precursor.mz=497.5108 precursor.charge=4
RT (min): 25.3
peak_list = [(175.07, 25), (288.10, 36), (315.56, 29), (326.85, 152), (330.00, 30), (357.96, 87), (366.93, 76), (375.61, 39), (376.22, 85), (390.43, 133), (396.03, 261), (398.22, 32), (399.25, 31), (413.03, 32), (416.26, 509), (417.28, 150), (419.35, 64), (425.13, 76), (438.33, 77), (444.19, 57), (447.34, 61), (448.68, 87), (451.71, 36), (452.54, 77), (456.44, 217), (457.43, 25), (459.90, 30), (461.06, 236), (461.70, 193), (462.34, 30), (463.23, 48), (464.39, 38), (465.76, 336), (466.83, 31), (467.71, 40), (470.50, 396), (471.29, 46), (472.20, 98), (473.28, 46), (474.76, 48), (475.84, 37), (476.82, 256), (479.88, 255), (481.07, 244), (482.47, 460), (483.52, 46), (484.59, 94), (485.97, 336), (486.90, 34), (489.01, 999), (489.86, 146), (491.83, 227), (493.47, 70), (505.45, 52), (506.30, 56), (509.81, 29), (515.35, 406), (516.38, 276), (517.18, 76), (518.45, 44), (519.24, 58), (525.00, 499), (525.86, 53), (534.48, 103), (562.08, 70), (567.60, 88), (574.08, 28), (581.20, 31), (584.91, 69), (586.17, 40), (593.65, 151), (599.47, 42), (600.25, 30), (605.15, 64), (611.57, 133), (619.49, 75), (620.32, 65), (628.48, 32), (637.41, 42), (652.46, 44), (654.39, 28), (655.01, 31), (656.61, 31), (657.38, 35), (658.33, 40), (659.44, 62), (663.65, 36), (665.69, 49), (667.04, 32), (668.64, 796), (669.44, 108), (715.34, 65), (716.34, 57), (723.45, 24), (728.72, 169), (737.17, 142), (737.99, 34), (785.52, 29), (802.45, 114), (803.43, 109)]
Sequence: [TMT6plex]-QGGWGSHAGPGNHVQLR (very high)
Mass error: +0.3 ppm; Observed mass: 1986.014 Da; Residues the ladder does not order: Q1-G3, P10-G11
Peak labels:
* 175.07 = y1
* 326.85 = y5++ or y9+++
* 396.03 = y11+++
* 416.26 = y3
* 417.28 = y3 M+1
* 461.06 = y8++
* 470.50 = b7++
* 472.20 = b3
* 489.01 = y9++
* 491.83 = b13+++
* 515.35 = y4
* 534.48 = b9++
* 567.60 = b15+++
* 593.65 = y11++
* 611.57 = b11++
* 652.46 = y5
* 658.33 = b4
* 668.64 = b12++
* 715.34 = b5
* 737.17 = b13++
* 802.45 = b6

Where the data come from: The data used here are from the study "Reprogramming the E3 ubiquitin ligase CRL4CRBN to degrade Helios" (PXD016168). Species of origin: Homo sapiens. The sample: run type: fraction series; strain: Jurkat; material: cells; health: T-cell acute lymphoblastic leukemia cell line; time: 4 hours; tmt channels: vehicle (DMSO) x3, ALV1 1 µM, ALV2 1 µM; fraction: 7. The digestion used trypsin. The fragmentation method was CID, and the measurements were made on Orbitrap Fusion Lumos. Fragments were measured at unit resolution, so match them within 0.5 m/z.